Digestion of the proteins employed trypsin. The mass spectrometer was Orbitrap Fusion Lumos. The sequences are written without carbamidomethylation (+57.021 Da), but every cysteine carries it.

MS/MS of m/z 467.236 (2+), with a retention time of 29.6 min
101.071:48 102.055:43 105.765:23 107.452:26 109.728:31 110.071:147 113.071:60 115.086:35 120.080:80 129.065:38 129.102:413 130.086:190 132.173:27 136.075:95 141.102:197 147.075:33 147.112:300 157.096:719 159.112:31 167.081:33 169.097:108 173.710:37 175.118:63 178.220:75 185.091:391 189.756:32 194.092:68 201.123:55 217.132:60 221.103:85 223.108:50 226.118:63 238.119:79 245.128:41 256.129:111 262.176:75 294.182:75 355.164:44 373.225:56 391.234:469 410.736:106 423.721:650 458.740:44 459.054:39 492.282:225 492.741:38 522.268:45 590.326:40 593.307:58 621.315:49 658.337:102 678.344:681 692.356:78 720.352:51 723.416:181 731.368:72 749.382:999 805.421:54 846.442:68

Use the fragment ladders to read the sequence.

The 2+ precursor at m/z 467.236 corresponds to a neutral mass of 932.457 Da.

y series read C-terminus first; origin at water plus a proton (19.018):
y1 147.112: +128.094 = K
y2 294.182: +147.070 = F
y3 391.234: +97.052 = P
y4 492.282: +101.048 = T
y? 678.344: +186.062 = a gap consistent with W, or A + D, or E + G
y? 749.382: +71.038 = A
y? 846.442: +97.060 = P
From the final y ion to the full peptide (MH+): 87.02 = S

The b series is read from the N-terminus and starts from a proton (1.007):
b2 185.091: +184.084 = a gap consistent with P + S
b3 256.129: +71.038 = A

Partial sequence: SPA<gap 186.062>TPFK.

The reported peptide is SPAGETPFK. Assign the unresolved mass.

GE weighs 186.064, for the gap of 186.062.
Its calculated mass is 932.460 Da, and the precursor gives 932.457.

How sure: very high, 99%
Assignments:
| m/z | ion |
|---|---|
| 101.071 | internal-AG-CO |
| 102.055 | E immonium |
| 120.080 | F immonium |
| 129.065 | internal-AG |
| 129.102 | y1-H2O |
| 130.086 | y1-NH3 |
| 141.102 | internal-PA-CO |
| 147.112 | y1 |
| 157.096 | a2 |
| 167.081 | b2-H2O |
| 169.097 | internal-PA |
| 185.091 | b2 |
| 217.132 | internal-PF-CO |
| 226.118 | internal-PAG |
| 238.119 | b3-H2O |
| 245.128 | internal-PF |
| 256.129 | b3 |
| 294.182 | y2 |
| 373.225 | y3-H2O |
| 391.234 | y3 |
| 423.721 | y8++ |
| 492.282 | y4 |
| 678.344 | y6 |
| 731.368 | y7-H2O |
| 749.382 | y7 |
| 846.442 | y8 |